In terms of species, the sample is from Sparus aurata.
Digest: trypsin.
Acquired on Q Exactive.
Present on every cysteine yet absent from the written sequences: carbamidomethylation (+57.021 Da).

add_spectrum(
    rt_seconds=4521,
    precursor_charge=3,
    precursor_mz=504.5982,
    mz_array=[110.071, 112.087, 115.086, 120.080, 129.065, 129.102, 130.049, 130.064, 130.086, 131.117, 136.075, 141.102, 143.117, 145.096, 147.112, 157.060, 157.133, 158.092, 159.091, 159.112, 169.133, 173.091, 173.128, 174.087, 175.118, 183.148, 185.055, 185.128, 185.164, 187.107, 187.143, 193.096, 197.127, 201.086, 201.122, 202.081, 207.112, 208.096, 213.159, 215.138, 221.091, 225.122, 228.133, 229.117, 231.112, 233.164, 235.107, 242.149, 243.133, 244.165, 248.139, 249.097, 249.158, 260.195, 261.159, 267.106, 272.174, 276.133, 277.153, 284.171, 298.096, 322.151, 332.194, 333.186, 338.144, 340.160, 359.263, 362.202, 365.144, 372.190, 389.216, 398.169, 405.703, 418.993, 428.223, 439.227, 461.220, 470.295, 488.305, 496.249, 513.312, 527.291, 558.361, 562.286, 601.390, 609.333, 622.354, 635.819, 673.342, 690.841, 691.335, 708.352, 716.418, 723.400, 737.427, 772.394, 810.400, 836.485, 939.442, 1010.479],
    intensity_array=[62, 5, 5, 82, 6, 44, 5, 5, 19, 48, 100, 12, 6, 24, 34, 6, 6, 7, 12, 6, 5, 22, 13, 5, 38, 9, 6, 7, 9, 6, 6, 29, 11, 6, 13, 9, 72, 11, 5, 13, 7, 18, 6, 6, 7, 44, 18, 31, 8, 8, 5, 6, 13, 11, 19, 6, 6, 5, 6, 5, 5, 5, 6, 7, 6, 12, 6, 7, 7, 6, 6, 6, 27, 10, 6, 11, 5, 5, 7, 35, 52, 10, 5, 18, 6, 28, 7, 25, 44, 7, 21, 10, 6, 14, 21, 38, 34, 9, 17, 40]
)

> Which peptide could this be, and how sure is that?
LQFIAEHCPQLR, probability 99%

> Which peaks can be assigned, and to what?
y1 +R = 175.118, y4 +PQL = 513.312, y5 +C = 673.342, y6 +H = 810.400, y6^2 = 405.703, y7 +E = 939.442, y8 +A = 1010.479, y9^2 +I = 562.286, y10^2 +F = 635.819, b2 +LQ = 242.149, b3 +F = 389.216, y1-NH3 = 158.092, y7-H2O^2 = 461.220, y11-H2O^2 = 690.841, y11-NH3^2 = 691.335, b2-NH3 = 225.122, b3-NH3 = 372.190, int. FIA = 332.194, int. AEH = 338.144, immonium H = 110.071, immonium R-NH3 = 112.087, immonium F = 120.080
Another precursor seems to contribute: NSYWVQPLVSGHK (3+), giving y1 = 147.112, b2 = 202.081, y2 = 284.171, b3 = 365.144, y4 = 428.223, y5 = 527.291, y7 = 737.427